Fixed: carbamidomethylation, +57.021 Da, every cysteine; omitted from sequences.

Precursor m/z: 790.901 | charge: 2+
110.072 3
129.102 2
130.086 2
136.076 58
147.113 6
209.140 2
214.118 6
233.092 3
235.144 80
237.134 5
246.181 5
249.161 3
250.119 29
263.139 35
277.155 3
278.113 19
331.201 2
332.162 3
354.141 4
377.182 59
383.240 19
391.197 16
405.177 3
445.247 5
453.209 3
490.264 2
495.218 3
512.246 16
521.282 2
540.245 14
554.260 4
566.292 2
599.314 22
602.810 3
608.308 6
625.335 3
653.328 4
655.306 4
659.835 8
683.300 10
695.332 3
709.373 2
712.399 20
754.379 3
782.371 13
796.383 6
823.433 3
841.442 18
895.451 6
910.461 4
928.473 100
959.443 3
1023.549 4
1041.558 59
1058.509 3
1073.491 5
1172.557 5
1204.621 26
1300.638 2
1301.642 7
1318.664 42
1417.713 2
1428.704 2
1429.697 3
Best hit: YVNYLSELSEHVK
Match confidence: very strong, 99%
Modified residues: none
Chemical formula: C72H109N17O23
Theoretical neutral mass: 1579.7882 Da
Matched intensity: 86%
From protein: Rho GTPase-activating protein 1 (ARHGAP1, Q07960)
Position in protein: 188-200
Protein's organism: Homo sapiens
Order taken from the database: S9-E10
Peak annotations: 110.072 Imm-H; 129.102 y1-H2O; 130.086 y1-NH3; 136.076 Imm-Y; 147.113 y1; 209.140 internal-HV-CO; 214.118 internal-VN; 235.144 a2; 237.134 internal-HV; 246.181 y2; 249.161 internal-YL-CO; 250.119 internal-NY-CO; 263.139 b2; 277.155 internal-YL; 278.113 internal-NY; 354.141 internal-SEH; 377.182 b3; 383.240 y3; 391.197 internal-NYL; 453.209 internal-SEHV; 490.264 internal-VNYL; 521.282 y9^2; 540.245 b4; 599.314 y5; 602.810 y10^2; 625.335 a5; 653.328 b5; 659.835 y11^2; 709.373 y12^2; 712.399 y6; 823.433 y7-H2O; 841.442 y7; 910.461 y8-H2O; 928.473 y8; 1023.549 y9-H2O; 1041.558 y9; 1204.621 y10; 1301.642 y11-NH3; 1318.664 y11

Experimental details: The sample originates from Homo sapiens. Experimental condition: run type: fraction series; strain: Hep3B; material: cells; health: hepatocellular carcinoma; method: Q Exactive, data-dependent LC-MS/MS; fraction: fraction 9. Note that fragmentation was by HCD.